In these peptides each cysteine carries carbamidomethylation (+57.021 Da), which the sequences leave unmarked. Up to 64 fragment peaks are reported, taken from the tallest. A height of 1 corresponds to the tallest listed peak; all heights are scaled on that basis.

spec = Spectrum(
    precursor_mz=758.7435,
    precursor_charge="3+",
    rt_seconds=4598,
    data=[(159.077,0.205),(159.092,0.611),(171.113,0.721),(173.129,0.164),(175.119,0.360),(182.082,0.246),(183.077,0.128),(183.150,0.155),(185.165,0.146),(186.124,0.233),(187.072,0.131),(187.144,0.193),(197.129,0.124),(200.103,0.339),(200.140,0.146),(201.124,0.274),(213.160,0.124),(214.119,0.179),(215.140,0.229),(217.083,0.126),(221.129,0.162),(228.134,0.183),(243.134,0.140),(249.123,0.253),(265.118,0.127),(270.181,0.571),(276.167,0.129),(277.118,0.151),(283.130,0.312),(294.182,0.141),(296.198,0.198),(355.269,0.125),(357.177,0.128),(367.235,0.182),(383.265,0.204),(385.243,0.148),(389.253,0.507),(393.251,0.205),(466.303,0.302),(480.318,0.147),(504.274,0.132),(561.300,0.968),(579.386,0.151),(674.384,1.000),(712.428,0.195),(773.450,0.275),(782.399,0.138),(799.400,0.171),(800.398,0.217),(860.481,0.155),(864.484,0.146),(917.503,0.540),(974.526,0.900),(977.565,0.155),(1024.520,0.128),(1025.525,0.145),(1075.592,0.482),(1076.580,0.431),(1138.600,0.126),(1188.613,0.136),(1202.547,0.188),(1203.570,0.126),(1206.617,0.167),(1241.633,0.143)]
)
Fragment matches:
y1	175.12
y2	276.17
y3	389.25
y4	504.27
y5	561.30
y6	674.38
y7	773.45
y8	860.48
y9	917.50
y10	974.53
y12	1206.62
b2	171.11
b3	270.18
b4	383.27
b7	712.43
y3-H2O++	186.12
y12-H2O	1188.61
b5-H2O	466.30
b6-H2O	579.39
a4	355.27
int SA	159.08
int VL-CO	185.17
int LT-CO	187.14
int LT-H2O	197.13
int VL	213.16
int LT	215.14
int PTSA	357.18
int AVLT	385.24
Peptide call: VAVLTIDPTSAMTGGSVLGDLTR
Confidence in the match: 0.99
Calculated monoisotopic mass: 2273.1937 Da; Precursor mass error: +6.6 ppm; Neutral mass: 2273.209 Da

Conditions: The proteins underwent trypsin digestion. The data were collected using HCD fragmentation.